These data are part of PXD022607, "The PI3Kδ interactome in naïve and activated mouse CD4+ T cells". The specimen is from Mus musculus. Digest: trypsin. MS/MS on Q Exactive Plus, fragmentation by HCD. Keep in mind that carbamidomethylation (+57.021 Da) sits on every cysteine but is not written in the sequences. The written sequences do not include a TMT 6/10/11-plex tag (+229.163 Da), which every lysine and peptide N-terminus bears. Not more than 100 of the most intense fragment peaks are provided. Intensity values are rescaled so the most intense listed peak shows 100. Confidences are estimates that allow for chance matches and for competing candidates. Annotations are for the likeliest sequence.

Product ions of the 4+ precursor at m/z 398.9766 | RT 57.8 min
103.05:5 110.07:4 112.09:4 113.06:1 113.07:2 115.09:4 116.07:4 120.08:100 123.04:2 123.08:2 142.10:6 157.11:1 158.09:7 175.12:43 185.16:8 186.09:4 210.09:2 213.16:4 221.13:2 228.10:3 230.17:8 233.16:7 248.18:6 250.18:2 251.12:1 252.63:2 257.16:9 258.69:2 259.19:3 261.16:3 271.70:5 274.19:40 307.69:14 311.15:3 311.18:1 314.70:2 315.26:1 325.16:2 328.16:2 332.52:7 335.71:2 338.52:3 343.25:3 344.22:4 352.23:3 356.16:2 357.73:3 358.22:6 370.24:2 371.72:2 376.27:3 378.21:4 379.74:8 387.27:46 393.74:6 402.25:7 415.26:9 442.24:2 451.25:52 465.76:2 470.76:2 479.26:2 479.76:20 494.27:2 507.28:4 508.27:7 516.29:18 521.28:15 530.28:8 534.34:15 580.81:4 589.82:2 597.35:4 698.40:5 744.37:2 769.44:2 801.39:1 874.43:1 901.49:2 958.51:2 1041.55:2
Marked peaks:
- 175.12: y1
- 274.19: y2
- 387.27: y3
- 534.34: y4
- 343.25: b1
- 250.18: b2(2+)
- 307.69: b3(2+)
- 358.22: b4(2+)
- 393.74: b5(2+)
- 901.49: b6
- 451.25: b6(2+)
- 958.51: b7
- 479.76: b7(2+)
- 530.28: b8(2+)
- 157.11: y1-H2O
- 158.09: y1-NH3
- 257.16: y2-NH3
- 370.24: y3-NH3
- 597.35: b3-NH3
- 698.40: b4-NH3
- 769.44: b5-NH3
- 442.24: b6-H2O(2+)
- 470.76: b7-H2O(2+)
- 1041.55: b8-H2O
- 521.28: b8-H2O(2+)
- 315.26: a1
- 185.16: int. LV-CO
- 213.16: int. LV
- 233.16: int. FL-CO
- 261.16: int. FL
- 112.09: immonium R-NH3
- 120.08: immonium F
- 230.17: intact tag
Putative peptide: LRDTADGTFLVR, near certain
Molecular formula: C67[13C]4H118N19[15N]O21
Calculated monoisotopic mass: 1591.8885 Da
Intensity explained: 72%
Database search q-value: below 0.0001
Organism: Mus musculus
Order not fixed by the main ion series: none